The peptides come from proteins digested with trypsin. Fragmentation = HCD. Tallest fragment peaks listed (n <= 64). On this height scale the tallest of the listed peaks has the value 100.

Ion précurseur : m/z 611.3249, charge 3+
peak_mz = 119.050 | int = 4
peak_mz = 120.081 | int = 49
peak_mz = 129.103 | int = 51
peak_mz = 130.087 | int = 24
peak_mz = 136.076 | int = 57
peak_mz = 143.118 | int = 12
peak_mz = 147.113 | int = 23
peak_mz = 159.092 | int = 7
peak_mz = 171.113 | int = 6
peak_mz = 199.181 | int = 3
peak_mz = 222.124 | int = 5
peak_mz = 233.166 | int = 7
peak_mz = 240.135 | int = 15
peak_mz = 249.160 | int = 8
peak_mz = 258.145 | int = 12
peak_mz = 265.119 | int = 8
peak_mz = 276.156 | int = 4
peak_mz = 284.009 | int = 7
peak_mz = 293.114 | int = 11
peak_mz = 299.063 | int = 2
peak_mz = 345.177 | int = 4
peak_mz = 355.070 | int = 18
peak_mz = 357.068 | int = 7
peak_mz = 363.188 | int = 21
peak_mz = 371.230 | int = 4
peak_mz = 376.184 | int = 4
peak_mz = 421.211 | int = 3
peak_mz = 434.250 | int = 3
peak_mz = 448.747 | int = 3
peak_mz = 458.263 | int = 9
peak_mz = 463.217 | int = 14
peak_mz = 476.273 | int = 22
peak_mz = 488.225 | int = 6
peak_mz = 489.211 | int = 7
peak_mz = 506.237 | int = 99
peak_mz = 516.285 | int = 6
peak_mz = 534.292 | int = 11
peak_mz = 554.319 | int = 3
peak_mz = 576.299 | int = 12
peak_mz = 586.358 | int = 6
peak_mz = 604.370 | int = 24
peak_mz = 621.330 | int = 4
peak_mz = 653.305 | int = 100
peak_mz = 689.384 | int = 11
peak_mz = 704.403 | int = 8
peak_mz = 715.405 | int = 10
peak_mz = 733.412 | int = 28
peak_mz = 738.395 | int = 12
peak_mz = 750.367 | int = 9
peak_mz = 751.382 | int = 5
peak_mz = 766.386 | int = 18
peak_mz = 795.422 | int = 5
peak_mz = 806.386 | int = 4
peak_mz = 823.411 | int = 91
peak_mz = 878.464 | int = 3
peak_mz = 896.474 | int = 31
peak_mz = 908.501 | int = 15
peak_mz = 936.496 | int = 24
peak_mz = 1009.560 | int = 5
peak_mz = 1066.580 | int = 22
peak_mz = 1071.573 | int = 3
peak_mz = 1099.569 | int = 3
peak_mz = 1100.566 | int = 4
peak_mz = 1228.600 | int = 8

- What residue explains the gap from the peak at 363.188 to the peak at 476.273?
  It works out to 113.085, which fits leucine or isoleucine (L/I) (residue mass 113.084).

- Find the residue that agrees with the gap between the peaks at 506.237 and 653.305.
  The gap comes to 147.068. The residue that fits is phenylalanine (F), residue mass 147.068.

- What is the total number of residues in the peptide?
  15 residues.

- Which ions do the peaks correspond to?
  y1 147.11
y2 276.16
y3 363.19
y4 476.27
y5 604.37
y6 733.41
y7 896.47
y8 1009.56
y9 1066.58
b4 506.24
b5 653.31
b6 766.39
b7 823.41
b8 936.50
b9 1099.57
b10 1228.60
y1-H2O 129.10
y1-NH3 130.09
y2-H2O 258.15
y3-H2O 345.18
y4-H2O 458.26
y5-H2O 586.36
y6-H2O 715.41
y7-H2O 878.46
b4-H2O 488.23
b4-NH3 489.21
b7-NH3 806.39
a6 738.40
a7 795.42
a8 908.50
internal-LG-CO 143.12
internal-LG 171.11
internal-YE-CO 265.12
internal-YE 293.11
internal-EKL 371.23
internal-YEK 421.21
internal-SDFL 463.22
internal-LYEK 534.29
immonium F 120.08
immonium Y 136.08
b9 iso1 1100.57

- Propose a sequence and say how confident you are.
  RFSDFLGLYEKLSEK, probability 99%